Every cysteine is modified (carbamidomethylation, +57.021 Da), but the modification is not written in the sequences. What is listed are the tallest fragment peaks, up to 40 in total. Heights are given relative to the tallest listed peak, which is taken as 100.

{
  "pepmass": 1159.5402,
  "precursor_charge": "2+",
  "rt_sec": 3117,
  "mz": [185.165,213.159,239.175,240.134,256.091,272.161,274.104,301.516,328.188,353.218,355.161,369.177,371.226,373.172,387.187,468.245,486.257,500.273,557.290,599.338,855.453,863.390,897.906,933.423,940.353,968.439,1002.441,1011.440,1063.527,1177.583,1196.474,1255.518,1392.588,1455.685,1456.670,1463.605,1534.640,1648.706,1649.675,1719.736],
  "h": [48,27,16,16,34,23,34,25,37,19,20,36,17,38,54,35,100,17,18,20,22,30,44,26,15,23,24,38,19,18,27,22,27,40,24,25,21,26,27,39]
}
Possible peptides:
#1 VLDSAIANAAHNYDHSDASSLF: almost certain
Mods: none; Molecular formula: C100H148N28O36; Share of listed intensity explained: 70%; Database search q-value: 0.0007; Neutral mass: 2317.066 Da; Peptide ends: one end was not made by the enzyme
Matched peaks: {"863.390": "y8", "1255.518": "y11", "1392.588": "y12", "1463.605": "y13", "1534.640": "y14", "1648.706": "y15", "1719.736": "y16", "213.159": "b2", "328.188": "b3", "486.257": "b5", "599.338": "b6", "855.453": "b9", "1177.583": "b12", "1455.685": "b14", "897.906": "b17++", "933.423": "b18++", "468.245": "b5-H2O", "968.439": "b19-NH3++", "1011.440": "b20-H2O++", "185.165": "a2", "256.091": "internal DSA-H2O", "272.161": "internal SAI", "274.104": "internal DSA", "387.187": "internal LDSA"}

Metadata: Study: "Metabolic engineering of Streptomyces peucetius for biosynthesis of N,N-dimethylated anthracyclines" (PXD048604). The specimen is from Streptomyces peucetius subsp. caesius. The industrial Streptomyces peucetius strain G001 was engineered with aclarubicin and rhodomycin pathway genes and a dnrS deletion to produce N,N-dimethylated anthracyclines. Label-free quantitative proteomics of the engineered strain MAG304, grown in E1 medium and harvested after 2, 3 or 4 days, was used to check whether the P450 DoxA is abundant enough. Digestion protease: trypsin. MS/MS on Q Exactive HF, fragmentation by HCD.